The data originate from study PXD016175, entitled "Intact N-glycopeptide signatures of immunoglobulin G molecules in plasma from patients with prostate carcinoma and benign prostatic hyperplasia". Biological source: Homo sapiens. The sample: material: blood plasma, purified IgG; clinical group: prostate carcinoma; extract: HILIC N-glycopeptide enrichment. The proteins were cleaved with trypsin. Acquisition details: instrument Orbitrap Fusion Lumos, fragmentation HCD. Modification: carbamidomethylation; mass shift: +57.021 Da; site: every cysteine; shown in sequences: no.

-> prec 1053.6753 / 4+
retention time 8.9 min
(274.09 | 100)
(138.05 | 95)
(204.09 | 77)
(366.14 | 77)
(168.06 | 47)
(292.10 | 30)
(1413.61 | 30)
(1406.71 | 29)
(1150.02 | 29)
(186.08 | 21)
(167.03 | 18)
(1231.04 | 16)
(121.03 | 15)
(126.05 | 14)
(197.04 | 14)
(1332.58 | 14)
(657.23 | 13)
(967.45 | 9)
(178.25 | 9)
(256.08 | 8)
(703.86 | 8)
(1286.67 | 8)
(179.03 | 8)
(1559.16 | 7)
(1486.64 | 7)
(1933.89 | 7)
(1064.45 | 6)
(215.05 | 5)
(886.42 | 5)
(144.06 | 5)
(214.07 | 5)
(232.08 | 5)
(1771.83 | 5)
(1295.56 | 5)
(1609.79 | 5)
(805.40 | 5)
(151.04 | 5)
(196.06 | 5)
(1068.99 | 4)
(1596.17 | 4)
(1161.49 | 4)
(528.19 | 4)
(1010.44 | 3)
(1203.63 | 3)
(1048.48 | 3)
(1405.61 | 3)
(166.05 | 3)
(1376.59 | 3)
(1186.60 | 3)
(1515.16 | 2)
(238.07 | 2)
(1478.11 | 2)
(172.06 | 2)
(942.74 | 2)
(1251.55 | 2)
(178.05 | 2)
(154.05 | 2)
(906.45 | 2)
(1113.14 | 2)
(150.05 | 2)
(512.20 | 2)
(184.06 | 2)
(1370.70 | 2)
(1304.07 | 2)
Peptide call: none found